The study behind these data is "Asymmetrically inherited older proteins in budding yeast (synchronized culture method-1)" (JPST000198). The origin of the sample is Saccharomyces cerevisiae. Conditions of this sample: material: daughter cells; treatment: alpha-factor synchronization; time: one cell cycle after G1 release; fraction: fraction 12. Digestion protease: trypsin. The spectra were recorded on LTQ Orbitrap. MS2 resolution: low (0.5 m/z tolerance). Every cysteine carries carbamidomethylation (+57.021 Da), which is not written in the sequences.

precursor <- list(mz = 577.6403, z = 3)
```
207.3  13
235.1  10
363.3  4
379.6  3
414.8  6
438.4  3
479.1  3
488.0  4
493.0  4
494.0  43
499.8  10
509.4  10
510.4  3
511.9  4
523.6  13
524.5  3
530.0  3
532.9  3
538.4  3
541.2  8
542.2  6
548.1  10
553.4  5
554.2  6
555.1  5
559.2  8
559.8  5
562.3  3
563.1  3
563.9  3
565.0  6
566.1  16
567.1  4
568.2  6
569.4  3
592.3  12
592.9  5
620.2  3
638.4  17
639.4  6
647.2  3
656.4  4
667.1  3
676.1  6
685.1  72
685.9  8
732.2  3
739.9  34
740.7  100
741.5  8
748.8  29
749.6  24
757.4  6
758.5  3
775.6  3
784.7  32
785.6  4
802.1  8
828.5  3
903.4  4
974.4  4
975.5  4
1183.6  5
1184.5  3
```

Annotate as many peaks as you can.
  757.4 y6
  685.1 y12++
  802.1 y14++ +SF
  363.3 b3 +KSF
  974.4 b9
  488.0 b9++

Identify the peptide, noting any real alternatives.
KSFNSSPILHEESKK - 95%

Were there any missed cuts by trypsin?
Uncut after K1 and K14; total 2.

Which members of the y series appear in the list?
y6, y12 and y14.

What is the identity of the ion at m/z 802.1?
At m/z 802.1 the ion is y14++, which denotes the last 14 residues (SFNSSPILHEESKK), charge 2+.

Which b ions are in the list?
b3 and b9.